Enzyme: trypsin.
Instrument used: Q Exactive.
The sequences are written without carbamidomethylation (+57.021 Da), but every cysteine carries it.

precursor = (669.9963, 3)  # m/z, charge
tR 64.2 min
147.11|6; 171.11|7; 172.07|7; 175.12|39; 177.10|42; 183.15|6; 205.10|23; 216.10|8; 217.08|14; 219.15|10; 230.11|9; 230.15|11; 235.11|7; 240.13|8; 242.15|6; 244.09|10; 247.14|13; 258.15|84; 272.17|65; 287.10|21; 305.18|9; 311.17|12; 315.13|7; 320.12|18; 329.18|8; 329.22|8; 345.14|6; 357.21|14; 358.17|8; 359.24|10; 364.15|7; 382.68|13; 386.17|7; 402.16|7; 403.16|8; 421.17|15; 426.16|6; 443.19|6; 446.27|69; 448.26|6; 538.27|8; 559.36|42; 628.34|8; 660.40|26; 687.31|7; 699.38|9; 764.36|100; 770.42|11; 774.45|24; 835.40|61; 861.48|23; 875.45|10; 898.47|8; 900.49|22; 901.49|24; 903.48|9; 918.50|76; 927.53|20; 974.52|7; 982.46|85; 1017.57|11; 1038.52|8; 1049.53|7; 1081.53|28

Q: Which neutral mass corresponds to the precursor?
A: By the relation M = (m/z − 1.00728) × 3, M is 2006.967 Da.

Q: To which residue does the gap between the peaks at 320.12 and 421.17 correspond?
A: The gap comes to 101.05. The residue that fits is threonine (T), residue mass 101.05.

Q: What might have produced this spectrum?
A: GFDTQGVDGNVGSNTISAIR (prob. 0.99)

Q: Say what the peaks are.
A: y9 918.50, y4 446.27, y5 559.36, a2 177.10, y1 175.12, y6 660.40, y9-H2O 13C 901.49, y7 774.45, y8 861.48, b2 205.10, y9-H2O 900.49, internal DGN 287.10, b3 320.12, b4 421.17, internal NTI-H2O 311.17, y10 1017.57, y3 359.24, b4-H2O 403.16, internal NVGS 358.17, internal NTI 329.18, internal VDGN 386.17, internal FDT 364.15, b7-H2O 687.31, internal DTQG 402.16, internal DTQ 345.14
Looks chimeric with: SGIVFAPEYAER [z=2] - b3 258.15, b4 357.21, y6 764.36, y7 835.40, y8 982.46, y9 1081.53